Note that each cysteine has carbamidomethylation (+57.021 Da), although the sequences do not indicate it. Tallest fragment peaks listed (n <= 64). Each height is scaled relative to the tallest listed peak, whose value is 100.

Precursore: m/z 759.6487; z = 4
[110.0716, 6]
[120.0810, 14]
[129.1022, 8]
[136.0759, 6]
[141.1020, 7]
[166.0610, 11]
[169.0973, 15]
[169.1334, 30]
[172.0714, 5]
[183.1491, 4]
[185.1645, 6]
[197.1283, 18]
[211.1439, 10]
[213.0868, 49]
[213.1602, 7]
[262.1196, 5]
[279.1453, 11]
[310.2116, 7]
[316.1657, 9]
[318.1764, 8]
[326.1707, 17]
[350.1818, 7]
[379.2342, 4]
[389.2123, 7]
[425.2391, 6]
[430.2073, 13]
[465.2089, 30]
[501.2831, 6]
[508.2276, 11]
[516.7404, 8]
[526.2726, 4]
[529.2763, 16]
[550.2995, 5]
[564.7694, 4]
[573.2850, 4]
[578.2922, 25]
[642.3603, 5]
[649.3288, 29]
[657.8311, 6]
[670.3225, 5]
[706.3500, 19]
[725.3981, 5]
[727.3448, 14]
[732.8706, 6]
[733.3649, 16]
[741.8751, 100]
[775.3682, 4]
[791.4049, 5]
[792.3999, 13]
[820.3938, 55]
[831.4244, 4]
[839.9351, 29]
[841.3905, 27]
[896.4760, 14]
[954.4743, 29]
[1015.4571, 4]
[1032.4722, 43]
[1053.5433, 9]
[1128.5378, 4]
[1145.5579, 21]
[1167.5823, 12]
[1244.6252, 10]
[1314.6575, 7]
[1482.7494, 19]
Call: [Formyl]-HIADLAGNPDLVLPVPAFNVINGGSHAGNK
ID confidence: 80%
Precursor neutral mass: 3034.566 Da
Peak assignments:
741.8751 y15²⁺
820.3938 b8
213.0868 PD internal
1032.4722 b10
169.1334 PV-CO internal
465.2089 b4
954.4743 y10
649.3288 b6
839.9351 y17²⁺
841.3905 y9
578.2922 b5
1145.5579 b11
1482.7494 y15
706.3500 b7
197.1283 PV internal
326.1707 PDL internal
529.2763 PAFNV internal
733.3649 y15-NH3²⁺
169.0973 PA internal
727.3448 y8
896.4760 y18²⁺
120.0810 Imm-F
430.2073 PAFN internal
792.3999 a8
1167.5823 y12
508.2276 b10-NH3²⁺
166.0610 b1
279.1453 b2
211.1439 LP internal
1244.6252 b12
316.1657 b6-H2O²⁺
1053.5433 y11
129.1022 y1-H2O
516.7404 b10²⁺
318.1764 y3
1314.6575 y13
141.1020 PA-CO internal
350.1818 b3
310.2116 VLP internal
389.2123 y4
213.1602 LV internal
657.8311 y13²⁺
185.1645 LV-CO internal
425.2391 PDLV internal
110.0716 Imm-H
732.8706 y15-H2O²⁺
642.3603 PAFNVI internal
550.2995 a5
670.3225 y7
172.0714 GN internal
791.4049 y16²⁺
262.1196 FN internal
526.2726 y5
183.1491 LP-CO internal
573.2850 b11²⁺
831.4244 y17-NH3²⁺
564.7694 b11-NH3²⁺
1128.5378 b11-NH3

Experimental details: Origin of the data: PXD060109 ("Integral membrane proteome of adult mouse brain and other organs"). Species of origin: Mus musculus. The sample: genotype: wild type; material: skeletal muscle; extract: integral membrane fraction (carbonate-extracted); time: adult. The digestion used trypsin.